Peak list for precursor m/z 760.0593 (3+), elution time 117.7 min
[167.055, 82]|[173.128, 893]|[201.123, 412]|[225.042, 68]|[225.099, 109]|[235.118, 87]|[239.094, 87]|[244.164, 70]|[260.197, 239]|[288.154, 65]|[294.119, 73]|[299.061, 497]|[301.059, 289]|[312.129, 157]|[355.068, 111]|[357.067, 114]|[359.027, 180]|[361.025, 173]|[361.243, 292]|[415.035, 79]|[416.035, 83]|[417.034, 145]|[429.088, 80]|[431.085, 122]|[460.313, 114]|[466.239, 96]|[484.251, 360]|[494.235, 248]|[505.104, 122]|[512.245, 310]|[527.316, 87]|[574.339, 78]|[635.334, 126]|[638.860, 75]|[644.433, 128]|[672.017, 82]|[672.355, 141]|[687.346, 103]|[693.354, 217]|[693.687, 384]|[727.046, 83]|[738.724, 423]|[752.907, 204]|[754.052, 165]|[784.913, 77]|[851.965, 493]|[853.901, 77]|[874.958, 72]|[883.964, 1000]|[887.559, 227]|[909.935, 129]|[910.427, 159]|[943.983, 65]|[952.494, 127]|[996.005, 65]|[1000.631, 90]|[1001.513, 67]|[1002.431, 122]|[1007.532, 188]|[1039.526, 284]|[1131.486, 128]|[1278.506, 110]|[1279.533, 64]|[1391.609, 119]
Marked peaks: 173.13 (a2); 201.12 (b2); 225.10 (int(SH)); 235.12 (int(HP)); 260.20 (y2); 288.15 (b3); 294.12 (int(SSH-H2O)); 312.13 (int(SSH)); 361.24 (y3); 460.31 (y4); 484.25 (a5); 494.24 (b5-H2O); 512.25 (b5); 574.34 (y10++); 638.86 (y11++); 644.43 (y6); 693.35 (y18+++); 693.69 (y18+++ isotope); 738.72 (parent-CH4SO+++); 754.05 (parent-H2O+++); 784.91 (y13++); 851.97 (y15-CH4SO++); 874.96 (y15-H2O++); 883.96 (y15++); 887.56 (y8); 909.94 (b16++); 943.98 (y16-NH3++); 952.49 (y16++); 996.01 (y17++); 1000.63 (y9); 1007.53 (y18-CH4SO++); 1039.53 (y18++); 1131.49 (b10); 1391.61 (b12)
Leading candidate: TVSSHPTYEEM[+15.9949]IKDAIVTLK
Certainty: 99%
Monoisotopic mass: 2277.1562 Da
Precursor mass error: -0.1 ppm
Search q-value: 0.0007
Precursor neutral mass: 2277.156 Da
Order not fixed by the main ion series: T1-V2, P6-T7, Y8-E9, K13-D14, A15-I16, L19-K20

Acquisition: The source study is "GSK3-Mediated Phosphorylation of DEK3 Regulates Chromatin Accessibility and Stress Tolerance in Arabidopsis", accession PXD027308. The sample under study is from Arabidopsis thaliana. Conditions of this sample: material: seedling nuclei; time: 10 days old; genotype: DEK3 T313A-GFP (phospho-null); treatment: GFP immunoprecipitation; extract: anti-GFP pull-down of cross-linked nuclear extract. Digestion was done with trypsin. Fragmentation by HCD; spectra measured on Q Exactive.